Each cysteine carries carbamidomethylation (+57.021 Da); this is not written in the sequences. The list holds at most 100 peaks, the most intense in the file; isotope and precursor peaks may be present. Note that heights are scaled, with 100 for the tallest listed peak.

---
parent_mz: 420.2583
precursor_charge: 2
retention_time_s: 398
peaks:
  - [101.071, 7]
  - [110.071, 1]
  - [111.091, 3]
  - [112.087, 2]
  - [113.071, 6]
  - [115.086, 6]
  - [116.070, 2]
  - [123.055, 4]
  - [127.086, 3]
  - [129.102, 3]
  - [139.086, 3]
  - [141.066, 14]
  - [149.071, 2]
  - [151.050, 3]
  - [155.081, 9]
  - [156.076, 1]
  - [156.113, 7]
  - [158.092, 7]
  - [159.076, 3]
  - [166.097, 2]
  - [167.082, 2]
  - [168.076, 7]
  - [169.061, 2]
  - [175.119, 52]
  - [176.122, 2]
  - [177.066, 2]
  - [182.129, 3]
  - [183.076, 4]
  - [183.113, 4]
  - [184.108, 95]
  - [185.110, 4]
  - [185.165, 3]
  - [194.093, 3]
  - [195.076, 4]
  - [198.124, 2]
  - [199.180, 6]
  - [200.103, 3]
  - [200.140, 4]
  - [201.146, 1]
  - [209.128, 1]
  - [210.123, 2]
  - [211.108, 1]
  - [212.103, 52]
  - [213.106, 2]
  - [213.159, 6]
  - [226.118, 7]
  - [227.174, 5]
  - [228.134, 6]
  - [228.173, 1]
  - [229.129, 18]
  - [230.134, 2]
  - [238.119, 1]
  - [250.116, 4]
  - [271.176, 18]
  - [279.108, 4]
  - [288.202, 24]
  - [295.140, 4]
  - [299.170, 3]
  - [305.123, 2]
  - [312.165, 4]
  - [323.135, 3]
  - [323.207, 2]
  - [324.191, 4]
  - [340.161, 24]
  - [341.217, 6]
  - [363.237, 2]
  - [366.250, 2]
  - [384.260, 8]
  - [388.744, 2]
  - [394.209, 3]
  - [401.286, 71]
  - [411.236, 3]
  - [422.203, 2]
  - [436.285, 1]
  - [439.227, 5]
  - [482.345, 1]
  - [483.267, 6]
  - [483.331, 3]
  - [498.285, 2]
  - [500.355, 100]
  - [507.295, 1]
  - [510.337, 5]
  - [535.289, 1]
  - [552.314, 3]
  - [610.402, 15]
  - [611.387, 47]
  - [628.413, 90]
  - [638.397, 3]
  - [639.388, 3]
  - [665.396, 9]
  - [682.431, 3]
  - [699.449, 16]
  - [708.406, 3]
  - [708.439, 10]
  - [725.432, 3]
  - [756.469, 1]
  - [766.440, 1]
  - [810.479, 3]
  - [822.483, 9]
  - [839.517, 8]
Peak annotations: 175.119 y1 | 288.202 y2 | 401.286 y3 | 500.355 y4 | 340.161 b3 | 439.227 b4 | 552.314 b5 | 665.396 b6 | 158.092 y1-NH3 | 271.176 y2-NH3 | 384.260 y3-NH3 | 482.345 y4-H2O | 483.331 y4-NH3 | 312.165 a3 | 411.236 a4 | 110.071 imm. H | 112.087 imm. R-NH3 | 176.122 y1 13C
Likeliest peptide: THTVLLR
Reliability: likely, 65%
Measured neutral mass: 838.502 Da

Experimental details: Digest: trypsin. MS used: Orbitrap Fusion Lumos.